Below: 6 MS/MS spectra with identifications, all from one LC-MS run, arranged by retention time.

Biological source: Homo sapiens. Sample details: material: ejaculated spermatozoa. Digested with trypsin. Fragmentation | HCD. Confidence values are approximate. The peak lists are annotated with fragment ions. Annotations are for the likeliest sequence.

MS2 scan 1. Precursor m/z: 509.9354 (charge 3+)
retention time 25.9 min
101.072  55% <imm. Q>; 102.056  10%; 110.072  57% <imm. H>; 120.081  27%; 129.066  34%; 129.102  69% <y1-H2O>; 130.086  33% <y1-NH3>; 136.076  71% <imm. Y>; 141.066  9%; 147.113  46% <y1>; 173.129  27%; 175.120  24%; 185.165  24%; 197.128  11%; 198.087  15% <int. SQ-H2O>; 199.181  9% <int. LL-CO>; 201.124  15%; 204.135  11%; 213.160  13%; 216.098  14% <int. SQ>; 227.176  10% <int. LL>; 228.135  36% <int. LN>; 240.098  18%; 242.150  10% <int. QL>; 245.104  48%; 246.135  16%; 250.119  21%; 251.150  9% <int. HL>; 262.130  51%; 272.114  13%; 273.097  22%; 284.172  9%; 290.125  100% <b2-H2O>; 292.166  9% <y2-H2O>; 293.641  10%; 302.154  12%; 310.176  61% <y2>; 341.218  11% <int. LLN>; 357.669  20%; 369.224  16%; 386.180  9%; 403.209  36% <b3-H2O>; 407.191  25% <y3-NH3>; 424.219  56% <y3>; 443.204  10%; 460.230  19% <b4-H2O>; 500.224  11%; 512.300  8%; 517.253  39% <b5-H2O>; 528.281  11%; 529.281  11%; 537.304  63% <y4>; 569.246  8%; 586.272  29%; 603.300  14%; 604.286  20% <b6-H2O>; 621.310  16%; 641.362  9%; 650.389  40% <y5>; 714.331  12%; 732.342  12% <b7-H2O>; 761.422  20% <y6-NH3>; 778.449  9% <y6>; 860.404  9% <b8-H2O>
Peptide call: (ac)-QHLGGSQQLLNYK - 0.99
Error: +0.2 ppm
Share of listed intensity explained: 61%
Source protein: Semenogelin-2 (SEMG2, Q02383)
Order not shown by the fragments: Q1-Q7

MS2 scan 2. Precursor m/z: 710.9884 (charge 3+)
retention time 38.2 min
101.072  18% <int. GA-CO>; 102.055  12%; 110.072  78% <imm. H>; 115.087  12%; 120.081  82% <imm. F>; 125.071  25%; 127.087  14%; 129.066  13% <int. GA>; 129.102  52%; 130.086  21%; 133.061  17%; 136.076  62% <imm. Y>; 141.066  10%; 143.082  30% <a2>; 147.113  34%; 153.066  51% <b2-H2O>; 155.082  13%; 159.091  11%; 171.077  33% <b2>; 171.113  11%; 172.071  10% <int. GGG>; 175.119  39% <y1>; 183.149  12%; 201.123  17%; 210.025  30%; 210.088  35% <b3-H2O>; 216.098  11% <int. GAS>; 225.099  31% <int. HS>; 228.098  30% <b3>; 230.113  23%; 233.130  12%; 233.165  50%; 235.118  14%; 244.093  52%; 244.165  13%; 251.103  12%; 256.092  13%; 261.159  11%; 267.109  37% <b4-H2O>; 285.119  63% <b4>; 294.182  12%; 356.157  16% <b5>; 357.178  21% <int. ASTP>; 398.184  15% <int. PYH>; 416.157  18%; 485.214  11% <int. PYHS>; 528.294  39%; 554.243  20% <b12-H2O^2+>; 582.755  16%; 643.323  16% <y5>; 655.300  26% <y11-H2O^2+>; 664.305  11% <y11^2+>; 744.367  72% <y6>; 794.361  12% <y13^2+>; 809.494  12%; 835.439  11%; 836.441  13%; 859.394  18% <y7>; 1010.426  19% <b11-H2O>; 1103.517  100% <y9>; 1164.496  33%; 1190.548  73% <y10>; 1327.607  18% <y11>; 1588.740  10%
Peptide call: (ac)-AGGGASTPYHSPFDTGYTFR - 0.99
Error: -0.4 ppm
Share of listed intensity explained: 62%
Source protein: DnaJ homolog subfamily B member 8 (DNAJB8, Q8NHS0)
Order not shown by the fragments: A1-G2, S6-T7, P8-Y9, P12-F13, G16-F19

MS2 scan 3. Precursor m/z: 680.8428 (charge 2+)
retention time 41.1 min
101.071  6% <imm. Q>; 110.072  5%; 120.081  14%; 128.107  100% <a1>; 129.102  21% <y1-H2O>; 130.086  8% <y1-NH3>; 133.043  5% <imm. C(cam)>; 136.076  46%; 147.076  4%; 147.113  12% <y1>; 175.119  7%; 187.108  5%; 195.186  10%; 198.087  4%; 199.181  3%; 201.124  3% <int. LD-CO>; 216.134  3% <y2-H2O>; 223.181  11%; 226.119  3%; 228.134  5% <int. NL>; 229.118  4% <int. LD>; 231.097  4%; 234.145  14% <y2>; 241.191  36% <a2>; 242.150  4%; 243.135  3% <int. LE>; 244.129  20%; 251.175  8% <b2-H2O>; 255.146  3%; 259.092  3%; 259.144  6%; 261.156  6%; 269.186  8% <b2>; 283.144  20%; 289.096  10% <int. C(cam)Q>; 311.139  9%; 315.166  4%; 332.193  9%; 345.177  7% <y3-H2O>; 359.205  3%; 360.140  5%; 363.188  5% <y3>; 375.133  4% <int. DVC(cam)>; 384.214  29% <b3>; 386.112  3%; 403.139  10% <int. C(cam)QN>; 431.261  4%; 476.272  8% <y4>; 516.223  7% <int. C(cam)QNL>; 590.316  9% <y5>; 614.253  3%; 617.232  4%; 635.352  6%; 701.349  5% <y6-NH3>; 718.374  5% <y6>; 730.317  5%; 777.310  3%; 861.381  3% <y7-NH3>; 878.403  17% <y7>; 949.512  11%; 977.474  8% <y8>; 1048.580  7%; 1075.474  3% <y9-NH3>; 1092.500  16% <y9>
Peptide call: (ac)-LLDVC(cam)QNLESK - 0.99
Error: +0.5 ppm
Share of listed intensity explained: 60%
Source protein: Izumo sperm-egg fusion protein 3 (IZUMO3, Q5VZ72)
Order not shown by the fragments: L1-L2

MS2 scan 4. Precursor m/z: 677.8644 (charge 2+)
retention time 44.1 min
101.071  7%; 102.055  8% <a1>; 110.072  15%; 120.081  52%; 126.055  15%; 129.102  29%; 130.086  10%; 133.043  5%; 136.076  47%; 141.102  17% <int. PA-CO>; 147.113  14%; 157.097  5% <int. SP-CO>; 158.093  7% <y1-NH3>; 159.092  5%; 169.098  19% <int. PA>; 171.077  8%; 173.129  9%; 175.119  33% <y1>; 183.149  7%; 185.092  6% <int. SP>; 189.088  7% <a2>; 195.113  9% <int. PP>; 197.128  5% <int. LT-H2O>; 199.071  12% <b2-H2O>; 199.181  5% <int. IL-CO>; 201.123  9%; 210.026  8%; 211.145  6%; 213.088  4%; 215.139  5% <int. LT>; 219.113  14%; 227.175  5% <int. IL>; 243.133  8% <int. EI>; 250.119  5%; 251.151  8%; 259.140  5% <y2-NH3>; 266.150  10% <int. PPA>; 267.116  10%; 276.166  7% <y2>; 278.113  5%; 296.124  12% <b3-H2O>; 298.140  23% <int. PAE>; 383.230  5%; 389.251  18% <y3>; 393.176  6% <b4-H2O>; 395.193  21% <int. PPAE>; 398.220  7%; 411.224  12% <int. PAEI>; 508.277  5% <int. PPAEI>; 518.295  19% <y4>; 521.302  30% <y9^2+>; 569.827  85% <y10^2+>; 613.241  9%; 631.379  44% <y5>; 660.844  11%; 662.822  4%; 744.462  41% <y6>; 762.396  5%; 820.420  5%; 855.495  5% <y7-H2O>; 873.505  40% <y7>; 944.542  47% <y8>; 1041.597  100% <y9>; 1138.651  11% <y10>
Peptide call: ESPPAEILELTR - 0.99
Error: +0.2 ppm
Share of listed intensity explained: 67%
Source protein: Golgi-associated RAB2 interactor protein 6 (GARIN6, Q8NEG0)
Order not shown by the fragments: E1-S2

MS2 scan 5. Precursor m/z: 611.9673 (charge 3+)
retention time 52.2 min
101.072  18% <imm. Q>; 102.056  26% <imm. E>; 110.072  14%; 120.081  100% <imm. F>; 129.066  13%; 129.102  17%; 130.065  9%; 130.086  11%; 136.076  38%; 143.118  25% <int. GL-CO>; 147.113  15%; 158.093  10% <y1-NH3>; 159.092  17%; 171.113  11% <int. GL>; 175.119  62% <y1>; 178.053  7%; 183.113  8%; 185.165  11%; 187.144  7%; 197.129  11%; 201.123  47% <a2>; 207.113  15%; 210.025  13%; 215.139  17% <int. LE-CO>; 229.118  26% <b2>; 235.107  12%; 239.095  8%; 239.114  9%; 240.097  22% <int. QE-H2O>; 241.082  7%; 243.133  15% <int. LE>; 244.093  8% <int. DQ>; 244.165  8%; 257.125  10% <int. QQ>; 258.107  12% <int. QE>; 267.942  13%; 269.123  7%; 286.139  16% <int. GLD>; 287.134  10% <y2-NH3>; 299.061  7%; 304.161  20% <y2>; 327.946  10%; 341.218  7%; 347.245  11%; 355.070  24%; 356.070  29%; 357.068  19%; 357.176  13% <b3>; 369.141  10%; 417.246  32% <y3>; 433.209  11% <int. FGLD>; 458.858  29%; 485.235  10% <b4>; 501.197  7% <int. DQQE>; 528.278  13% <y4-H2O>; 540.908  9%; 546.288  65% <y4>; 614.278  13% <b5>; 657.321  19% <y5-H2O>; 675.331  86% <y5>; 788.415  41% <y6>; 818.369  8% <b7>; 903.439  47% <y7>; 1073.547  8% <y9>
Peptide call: LDQQEFGLDLEELER - 0.99
Error: +0.5 ppm
Share of listed intensity explained: 66%
Source protein: Cilia- and flagella-associated protein 43 (CFAP43, Q8NDM7)
Order not shown by the fragments: L1-D2

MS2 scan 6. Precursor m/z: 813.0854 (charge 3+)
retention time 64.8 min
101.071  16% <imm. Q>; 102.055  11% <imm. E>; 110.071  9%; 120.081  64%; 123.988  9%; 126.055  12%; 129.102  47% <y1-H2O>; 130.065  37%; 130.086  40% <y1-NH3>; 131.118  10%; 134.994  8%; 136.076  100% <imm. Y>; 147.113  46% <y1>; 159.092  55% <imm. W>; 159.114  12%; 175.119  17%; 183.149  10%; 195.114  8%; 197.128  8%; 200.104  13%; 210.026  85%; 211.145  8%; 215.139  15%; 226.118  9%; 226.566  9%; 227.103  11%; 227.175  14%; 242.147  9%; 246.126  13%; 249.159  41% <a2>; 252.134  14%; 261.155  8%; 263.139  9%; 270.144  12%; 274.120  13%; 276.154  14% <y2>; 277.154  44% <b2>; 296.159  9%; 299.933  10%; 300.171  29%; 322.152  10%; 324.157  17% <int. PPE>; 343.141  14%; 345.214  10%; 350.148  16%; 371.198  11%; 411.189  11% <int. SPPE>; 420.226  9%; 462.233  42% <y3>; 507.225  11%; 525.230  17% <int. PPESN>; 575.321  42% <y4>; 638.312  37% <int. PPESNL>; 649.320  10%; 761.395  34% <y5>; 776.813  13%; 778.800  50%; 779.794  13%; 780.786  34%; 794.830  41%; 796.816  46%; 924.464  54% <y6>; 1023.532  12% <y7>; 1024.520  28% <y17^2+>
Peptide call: YLLAQTSPPESNLVYWLWEK - 0.90
Error: -0.9 ppm
Share of listed intensity explained: 48%
Source protein: Cilia- and flagella-associated protein 57 (CFAP57, Q96MR6)
Order not shown by the fragments: Y1-L2, A4-L13